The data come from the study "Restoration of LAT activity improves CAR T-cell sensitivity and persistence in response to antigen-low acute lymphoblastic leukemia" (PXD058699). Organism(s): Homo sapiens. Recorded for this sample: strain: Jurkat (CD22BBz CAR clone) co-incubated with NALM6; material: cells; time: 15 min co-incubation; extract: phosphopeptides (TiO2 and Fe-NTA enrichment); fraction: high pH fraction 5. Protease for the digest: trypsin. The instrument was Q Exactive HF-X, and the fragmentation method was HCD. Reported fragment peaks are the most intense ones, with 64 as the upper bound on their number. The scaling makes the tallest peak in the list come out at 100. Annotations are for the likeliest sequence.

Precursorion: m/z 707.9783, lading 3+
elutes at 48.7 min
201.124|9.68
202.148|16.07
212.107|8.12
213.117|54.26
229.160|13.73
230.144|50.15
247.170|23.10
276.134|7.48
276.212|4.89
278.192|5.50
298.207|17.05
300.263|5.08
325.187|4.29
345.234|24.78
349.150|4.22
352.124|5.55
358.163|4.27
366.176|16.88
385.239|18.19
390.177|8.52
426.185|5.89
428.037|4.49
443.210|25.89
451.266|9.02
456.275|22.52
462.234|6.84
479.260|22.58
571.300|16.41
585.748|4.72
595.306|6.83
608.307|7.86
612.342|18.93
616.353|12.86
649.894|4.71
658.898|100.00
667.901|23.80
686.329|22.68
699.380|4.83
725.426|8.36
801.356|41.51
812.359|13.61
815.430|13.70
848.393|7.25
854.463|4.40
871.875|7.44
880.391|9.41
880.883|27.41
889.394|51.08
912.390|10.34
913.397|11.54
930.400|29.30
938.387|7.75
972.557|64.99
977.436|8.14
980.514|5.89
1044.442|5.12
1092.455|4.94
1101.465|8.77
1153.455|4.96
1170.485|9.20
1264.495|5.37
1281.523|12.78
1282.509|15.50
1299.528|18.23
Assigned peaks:
- y2 +FK(+4.03), 298.21
- y3 +S, 385.24
- y4 +A, 456.28
- y5 +D, 571.30
- y6 +D, 686.33
- y7 +D, 801.36
- y8 +E, 930.40
- y9 +N, 1044.44
- y10 +G, 1101.47
- y17^2, 938.39
- b2 +NK(+4.03), 247.17
- b4^2 +PG, 201.12
- b6 +PN, 612.34
- b7 +I, 725.43
- b8 +E, 854.46
- y8-H2O, 912.39
- y11-H3PO4, 1170.49
- y11-H3PO4^2, 585.75
- y12-H3PO4, 1299.53
- y15-H3PO4^2, 812.36
- y17-H3PO4^2, 889.39
- b2-H2O, 229.16
- b2-NH3, 230.14
- b10-H3PO4, 980.51
- internal PNI, 325.19
- internal PGPN, 366.18
- internal PGPNI, 479.26
- internal PGPNIE, 608.31
- y8-H2O+i, 913.40
Best match: NK(+4.03)PGPNIES(+79.97)GNEDDDASFK(+4.03)
Estimated confidence: 99%
Modified residues: a SILAC label on K2, phosphorylation on S9 and a SILAC label on K19
Chemical formula: C84H121[2H]8N24O38P
Calculated monoisotopic mass: 2120.9139 Da
Precursor mass error: -0.4 ppm
Bond coverage: 14 of 18
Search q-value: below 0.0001
Source protein: Eukaryotic translation initiation factor 5B (EIF5B, O60841)
Position in protein: 206-224
Order taken from the database: N1-K2, P3-G4, P5-N6, F18-K19